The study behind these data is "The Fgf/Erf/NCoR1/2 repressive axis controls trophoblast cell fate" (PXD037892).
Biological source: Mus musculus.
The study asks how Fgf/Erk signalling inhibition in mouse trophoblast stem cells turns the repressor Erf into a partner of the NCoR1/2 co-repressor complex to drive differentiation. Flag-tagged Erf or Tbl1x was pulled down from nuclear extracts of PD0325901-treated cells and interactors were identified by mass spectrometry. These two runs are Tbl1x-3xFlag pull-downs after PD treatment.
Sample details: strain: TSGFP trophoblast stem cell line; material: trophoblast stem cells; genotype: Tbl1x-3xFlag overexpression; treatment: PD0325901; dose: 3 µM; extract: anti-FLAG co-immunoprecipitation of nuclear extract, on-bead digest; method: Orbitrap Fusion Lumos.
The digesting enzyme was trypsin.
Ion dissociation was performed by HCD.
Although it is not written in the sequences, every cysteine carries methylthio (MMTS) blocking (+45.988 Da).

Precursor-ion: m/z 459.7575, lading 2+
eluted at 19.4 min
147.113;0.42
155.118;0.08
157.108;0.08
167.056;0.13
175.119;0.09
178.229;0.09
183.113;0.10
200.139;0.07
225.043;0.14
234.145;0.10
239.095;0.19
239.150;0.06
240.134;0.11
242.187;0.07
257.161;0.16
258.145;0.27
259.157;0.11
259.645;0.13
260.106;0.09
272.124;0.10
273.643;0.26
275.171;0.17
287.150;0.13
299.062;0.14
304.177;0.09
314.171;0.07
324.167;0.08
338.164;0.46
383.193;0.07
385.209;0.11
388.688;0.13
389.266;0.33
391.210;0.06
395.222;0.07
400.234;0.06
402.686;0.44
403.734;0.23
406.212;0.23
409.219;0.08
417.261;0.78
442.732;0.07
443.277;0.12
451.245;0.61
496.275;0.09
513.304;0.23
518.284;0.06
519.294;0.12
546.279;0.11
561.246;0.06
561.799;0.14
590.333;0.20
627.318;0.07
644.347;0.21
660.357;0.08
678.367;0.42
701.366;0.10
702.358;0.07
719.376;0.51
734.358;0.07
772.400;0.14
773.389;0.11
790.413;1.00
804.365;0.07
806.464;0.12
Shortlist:
1) KAEALMQK | high
Elemental formula: C39H71N11O12S | Monoisotopic mass: 917.5004 Da | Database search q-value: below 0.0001 | Taxon: Mus musculus | Measured neutral mass: 917.500 Da
Fragment ions: y1 +K (147.113); y2 +Q (275.171); y3 +M (406.212); y4 +L (519.294); y5 +A (590.333); y6 +E (719.376); y7 +A (790.413); b2 +KA (200.139); b5 +EAL (513.304); b6 +M (644.347); b7 +Q (772.400); y2-H2O (257.161); y2-NH3 (258.145); y6-H2O (701.366); y7-NH3 (773.389); b2-NH3 (183.113); b4-NH3 (383.193); b5-NH3 (496.275); b6-NH3 (627.318); p-NH3²⁺ (451.245); internal-MQ (260.106); internal-AEA (272.124); internal-EAL (314.171); internal-AEAL (385.209)